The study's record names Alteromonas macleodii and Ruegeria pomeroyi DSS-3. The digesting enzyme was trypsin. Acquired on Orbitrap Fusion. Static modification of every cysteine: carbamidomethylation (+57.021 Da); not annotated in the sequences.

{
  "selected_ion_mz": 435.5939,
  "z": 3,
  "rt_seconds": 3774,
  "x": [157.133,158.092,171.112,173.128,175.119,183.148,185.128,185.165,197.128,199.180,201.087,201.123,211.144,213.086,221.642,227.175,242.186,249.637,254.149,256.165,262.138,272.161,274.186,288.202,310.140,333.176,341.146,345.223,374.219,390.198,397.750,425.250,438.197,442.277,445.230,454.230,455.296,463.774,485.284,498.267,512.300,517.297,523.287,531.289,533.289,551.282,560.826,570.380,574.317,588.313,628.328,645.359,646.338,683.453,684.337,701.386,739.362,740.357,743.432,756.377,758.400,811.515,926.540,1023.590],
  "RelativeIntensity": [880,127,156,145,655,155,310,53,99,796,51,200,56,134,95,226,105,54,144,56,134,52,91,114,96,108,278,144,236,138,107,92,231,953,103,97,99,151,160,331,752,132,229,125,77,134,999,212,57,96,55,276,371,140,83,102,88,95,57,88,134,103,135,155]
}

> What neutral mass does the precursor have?
Result 1303.760 Da; calc: (m/z − 1.00728) × 3.

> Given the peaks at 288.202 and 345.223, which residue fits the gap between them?
Measured gap 57.021 versus residue mass 57.021: a match to glycine (G).

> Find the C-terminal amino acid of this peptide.
It is arginine (R).

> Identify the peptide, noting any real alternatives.
1) ALPPDQLKPGLR - 99%

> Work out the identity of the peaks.
175.119,y1
288.202,y2
345.223,y3
442.277,y4
221.642,y4++
683.453,y6
811.515,y7
926.540,y8
463.774,y8++
1023.590,y9
512.300,y9++
560.826,y10++
374.219,y10+++
185.128,b2
158.092,y1-NH3
425.250,y4-NH3
397.750,y7-NH3++
157.133,a2
171.112,int GL
183.148,int LP-CO
211.144,int LP
213.086,int PD
242.186,int LK
310.140,int PPD
341.146,int PDQ
438.197,int PPDQ
454.230,int PDQL
551.282,int PPDQL